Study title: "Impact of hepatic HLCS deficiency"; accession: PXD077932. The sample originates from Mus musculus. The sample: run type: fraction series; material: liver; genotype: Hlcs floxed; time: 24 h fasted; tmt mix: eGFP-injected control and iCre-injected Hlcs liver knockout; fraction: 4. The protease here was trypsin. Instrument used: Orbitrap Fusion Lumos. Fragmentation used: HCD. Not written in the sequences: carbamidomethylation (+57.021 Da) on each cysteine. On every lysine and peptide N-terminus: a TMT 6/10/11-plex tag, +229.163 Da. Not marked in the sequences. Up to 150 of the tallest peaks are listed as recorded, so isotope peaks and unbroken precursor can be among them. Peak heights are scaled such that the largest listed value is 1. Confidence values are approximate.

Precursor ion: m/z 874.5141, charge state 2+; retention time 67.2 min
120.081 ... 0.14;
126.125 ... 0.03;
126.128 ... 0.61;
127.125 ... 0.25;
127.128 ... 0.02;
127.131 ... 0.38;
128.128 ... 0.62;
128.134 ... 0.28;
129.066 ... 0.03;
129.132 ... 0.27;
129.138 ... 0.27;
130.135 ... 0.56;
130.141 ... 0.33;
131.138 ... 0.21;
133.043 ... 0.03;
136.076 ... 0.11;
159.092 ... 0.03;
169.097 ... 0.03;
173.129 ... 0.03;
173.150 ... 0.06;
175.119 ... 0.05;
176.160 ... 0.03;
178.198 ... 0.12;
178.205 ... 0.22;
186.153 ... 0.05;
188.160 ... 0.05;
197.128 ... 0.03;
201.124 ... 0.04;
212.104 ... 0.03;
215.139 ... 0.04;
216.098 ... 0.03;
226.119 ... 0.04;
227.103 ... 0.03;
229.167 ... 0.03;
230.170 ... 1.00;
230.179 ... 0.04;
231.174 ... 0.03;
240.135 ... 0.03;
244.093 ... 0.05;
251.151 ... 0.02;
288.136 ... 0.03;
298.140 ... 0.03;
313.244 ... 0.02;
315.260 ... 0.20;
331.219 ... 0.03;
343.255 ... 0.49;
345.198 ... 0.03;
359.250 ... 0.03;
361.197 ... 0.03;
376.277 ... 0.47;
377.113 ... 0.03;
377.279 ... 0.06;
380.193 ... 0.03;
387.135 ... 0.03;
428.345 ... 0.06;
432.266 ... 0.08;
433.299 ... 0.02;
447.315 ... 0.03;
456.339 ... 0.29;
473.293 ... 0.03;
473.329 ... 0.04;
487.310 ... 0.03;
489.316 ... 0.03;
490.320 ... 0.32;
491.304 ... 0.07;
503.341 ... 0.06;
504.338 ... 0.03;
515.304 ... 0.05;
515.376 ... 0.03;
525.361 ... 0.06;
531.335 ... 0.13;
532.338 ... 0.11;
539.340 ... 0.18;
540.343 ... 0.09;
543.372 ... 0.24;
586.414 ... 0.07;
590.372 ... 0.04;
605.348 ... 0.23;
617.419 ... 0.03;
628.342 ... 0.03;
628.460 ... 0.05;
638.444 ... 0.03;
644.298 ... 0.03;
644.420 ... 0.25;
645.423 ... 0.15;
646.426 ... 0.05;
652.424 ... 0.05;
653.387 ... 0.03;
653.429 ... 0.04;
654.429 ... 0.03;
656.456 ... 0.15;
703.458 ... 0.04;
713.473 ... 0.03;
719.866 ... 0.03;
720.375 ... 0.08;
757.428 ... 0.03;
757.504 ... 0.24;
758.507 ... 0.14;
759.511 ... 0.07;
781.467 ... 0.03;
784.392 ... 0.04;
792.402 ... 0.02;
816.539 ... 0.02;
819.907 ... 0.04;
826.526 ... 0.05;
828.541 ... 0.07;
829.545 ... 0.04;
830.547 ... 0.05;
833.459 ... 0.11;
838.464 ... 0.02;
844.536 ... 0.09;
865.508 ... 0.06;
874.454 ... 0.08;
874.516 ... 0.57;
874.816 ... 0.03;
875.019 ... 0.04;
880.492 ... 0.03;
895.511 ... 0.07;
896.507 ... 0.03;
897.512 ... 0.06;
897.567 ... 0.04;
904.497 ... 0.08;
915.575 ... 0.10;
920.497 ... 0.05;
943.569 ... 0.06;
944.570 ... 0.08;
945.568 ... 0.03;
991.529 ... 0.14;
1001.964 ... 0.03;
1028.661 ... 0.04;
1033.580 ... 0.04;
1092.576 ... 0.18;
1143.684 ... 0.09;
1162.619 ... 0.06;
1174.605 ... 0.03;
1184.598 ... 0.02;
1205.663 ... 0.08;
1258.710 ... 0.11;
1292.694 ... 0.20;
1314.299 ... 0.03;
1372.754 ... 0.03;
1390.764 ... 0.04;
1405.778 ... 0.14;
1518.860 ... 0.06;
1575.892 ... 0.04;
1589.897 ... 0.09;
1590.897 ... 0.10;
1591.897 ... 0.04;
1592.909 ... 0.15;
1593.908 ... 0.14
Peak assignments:
m/z 376.277: y1 +K
m/z 490.320: y2 +N
m/z 605.348: y3 +D
m/z 720.375: y4 +D
m/z 833.459: y5 +L
m/z 904.497: y6 +A
m/z 991.529: y7 +S
m/z 1092.576: y8 +T
m/z 1205.663: y9 +L
m/z 1292.694: y10 +S
m/z 1405.778: y11 +I
m/z 343.255: b1 +L
m/z 456.339: b2 +I
m/z 543.372: b3 +S
m/z 656.456: b4 +L
m/z 757.504: b5 +T
m/z 844.536: b6 +S
m/z 915.575: b7 +A
m/z 1028.661: b8 +L
m/z 1143.684: b9 +D
m/z 1258.710: b10 +D
m/z 1372.754: b11 +N
m/z 359.250: y1-NH3
m/z 473.293: y2-NH3
m/z 525.361: b3-H2O
m/z 638.444: b4-H2O
m/z 826.526: b6-H2O
m/z 897.567: b7-H2O
m/z 315.260: a1
m/z 428.345: a2
m/z 515.376: a3
m/z 628.460: a4
m/z 816.539: a6
m/z 865.508: p-H2O^2+
m/z 874.516: p^2+
m/z 173.129: IS-CO internal
m/z 197.128: LT-H2O internal
m/z 201.124: IS internal
m/z 215.139: LT internal
m/z 230.170: intact tag
m/z 126.125: reporter ion
m/z 126.128: reporter ion
m/z 127.125: reporter ion
m/z 127.128: reporter ion
m/z 127.131: reporter ion
m/z 128.128: reporter ion
m/z 128.134: reporter ion
m/z 129.132: reporter ion
m/z 129.138: reporter ion
m/z 130.135: reporter ion
m/z 130.141: reporter ion
m/z 131.138: reporter ion
m/z 231.174: intact tag M+1
m/z 377.279: y1 M+1
m/z 758.507: b5 M+1
m/z 759.511: b5 M+2
m/z 875.019: p^2+ M+1
Match: LISLTSALDDNK (secure, 99%)
Elemental formula: C71[13C]8H136N16[15N]2O25 | Precursor error: +0.2 ppm | Matched intensity: 67% | Order taken from the database: none
Further peaks fit a co-eluting peptide: TTVLLADM[+15.9949]NDFGTVNEIYK/3 at m/z 873.46, with b2 432.266, b3 531.335, y2 539.340, b4 644.420, y3 652.424, y4 781.467, b6 828.541, y5 895.511, b7 943.569